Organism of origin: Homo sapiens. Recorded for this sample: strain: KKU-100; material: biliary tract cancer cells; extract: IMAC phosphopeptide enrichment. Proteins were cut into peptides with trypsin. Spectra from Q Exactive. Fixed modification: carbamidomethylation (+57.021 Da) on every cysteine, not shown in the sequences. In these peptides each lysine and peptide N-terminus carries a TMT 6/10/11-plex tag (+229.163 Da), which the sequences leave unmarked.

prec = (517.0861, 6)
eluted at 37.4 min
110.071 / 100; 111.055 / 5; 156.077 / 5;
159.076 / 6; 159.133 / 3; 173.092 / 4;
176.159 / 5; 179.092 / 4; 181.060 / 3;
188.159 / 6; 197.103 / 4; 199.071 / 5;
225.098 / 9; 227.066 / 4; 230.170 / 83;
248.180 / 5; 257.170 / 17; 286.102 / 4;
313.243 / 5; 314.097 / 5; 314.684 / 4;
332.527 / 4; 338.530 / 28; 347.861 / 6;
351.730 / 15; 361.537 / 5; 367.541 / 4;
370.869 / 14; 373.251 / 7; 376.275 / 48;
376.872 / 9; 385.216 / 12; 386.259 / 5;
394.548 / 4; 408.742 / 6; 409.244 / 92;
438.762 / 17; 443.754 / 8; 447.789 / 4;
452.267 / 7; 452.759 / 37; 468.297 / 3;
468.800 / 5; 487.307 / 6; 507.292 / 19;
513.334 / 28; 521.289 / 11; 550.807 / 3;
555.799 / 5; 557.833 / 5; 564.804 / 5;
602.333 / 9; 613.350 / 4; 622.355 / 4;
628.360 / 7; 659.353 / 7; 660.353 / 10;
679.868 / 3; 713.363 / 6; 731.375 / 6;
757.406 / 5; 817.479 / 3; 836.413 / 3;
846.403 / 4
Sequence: KDDSHSAEDS(+79.97)EDEKEDHK
ID confidence: 60%
Also possible: KDDSHS(+79.97)AEDSEDEKEDHK (35%); KDDS(+79.97)HSAEDSEDEKEDHK (5%)
Too few site-determining ions to place the modification firmly.
Protein match: Nuclear ubiquitous casein and cyclin-dependent kinase substrate 1 (NUCKS1, Q9H1E3)
Labelled peaks, taking the likeliest candidate:
  110.071 imm. H
  159.076 internal SA
  197.103 internal SH-CO
  225.098 internal SH
  230.170 whole tag
  257.170 y2++
  314.684 y3++
  347.861 b5+++
  351.730 b2++
  376.275 y1+
  376.872 b6+++
  409.244 b3++
  443.754 b4-H2O++
  452.759 b4++
  487.307 internal EK
  513.334 y2+
  521.289 b5++
  555.799 b6-H2O++
  557.833 y5++
  564.804 b6++
  602.333 internal DEK
  613.350 y6-H2O++
  622.355 y6++
  628.360 y3+
  679.868 y7++
  731.375 internal EDEK
  757.406 y4+
  817.479 b3+
  836.413 y10-H3PO4++